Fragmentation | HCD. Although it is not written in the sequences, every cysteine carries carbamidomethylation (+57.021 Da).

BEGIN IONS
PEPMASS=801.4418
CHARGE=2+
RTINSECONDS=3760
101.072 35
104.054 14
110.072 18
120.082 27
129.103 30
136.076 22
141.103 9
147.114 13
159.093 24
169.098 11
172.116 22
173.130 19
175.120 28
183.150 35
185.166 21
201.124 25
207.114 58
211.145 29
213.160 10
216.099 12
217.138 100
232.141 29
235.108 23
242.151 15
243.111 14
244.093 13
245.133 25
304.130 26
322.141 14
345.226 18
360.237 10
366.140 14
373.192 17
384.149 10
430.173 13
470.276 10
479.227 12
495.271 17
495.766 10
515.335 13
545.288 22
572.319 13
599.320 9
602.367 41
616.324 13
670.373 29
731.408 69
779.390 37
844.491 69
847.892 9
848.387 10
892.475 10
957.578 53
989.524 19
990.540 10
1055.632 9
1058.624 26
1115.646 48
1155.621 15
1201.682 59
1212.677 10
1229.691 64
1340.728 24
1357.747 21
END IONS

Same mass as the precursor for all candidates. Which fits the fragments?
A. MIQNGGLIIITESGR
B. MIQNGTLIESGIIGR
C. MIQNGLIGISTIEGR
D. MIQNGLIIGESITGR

Best fit: B
Matching b and y ions: 8 for A, 14 for B, 8 for C and 8 for D.

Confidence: secure
Peak assignments:
101.072: imm. Q
104.054: imm. M
175.120: y1
217.138: a2
232.141: y2
242.151: internal-IQ
243.111: internal-QN
245.133: b2
345.226: y3
373.192: b3
515.335: y5
602.367: y6
670.373: y13-H2O^2
731.408: y7
844.491: y8
957.578: y9
1058.624: y10
1115.646: y11
1229.691: y12
1340.728: y13-NH3
1357.747: y13